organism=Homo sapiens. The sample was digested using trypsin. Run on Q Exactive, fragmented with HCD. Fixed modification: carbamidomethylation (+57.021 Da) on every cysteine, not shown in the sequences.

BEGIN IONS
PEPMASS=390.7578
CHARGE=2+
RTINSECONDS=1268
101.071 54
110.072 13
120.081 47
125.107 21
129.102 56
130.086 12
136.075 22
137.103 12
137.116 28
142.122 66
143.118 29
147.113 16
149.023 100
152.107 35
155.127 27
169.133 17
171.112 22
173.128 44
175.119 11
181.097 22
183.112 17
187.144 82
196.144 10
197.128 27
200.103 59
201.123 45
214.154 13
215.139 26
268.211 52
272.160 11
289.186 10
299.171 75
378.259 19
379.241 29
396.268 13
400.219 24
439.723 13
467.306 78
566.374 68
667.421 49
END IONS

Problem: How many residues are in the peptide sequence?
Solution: Length: 7 residues.

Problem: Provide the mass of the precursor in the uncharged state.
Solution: 779.501 Da, where the mass equals 2 times (m/z − 1.00728).

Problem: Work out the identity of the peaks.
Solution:
y1: 155.127
y2: 268.211
y3: 396.268
y4: 467.306
y5: 566.374
y6: 667.421
b2: 215.139
y1-H2O: 137.116
y3-H2O: 378.259
y3-NH3: 379.241
b2-H2O: 197.128
a2: 187.144
internal-TVA: 272.160
internal-VAQ: 299.171
internal-TVAQ: 400.219
immonium Q: 101.071

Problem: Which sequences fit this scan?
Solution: LTVAQIK[Label:13C(6)15N(2)] [firm]

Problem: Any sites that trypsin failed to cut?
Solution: None.

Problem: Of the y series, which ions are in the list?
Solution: y1, y2, y3, y4, y5 and y6.

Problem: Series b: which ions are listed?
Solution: b2.

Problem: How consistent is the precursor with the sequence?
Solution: Since the calculated m/z is 390.7571, the error works out to +1.8 ppm.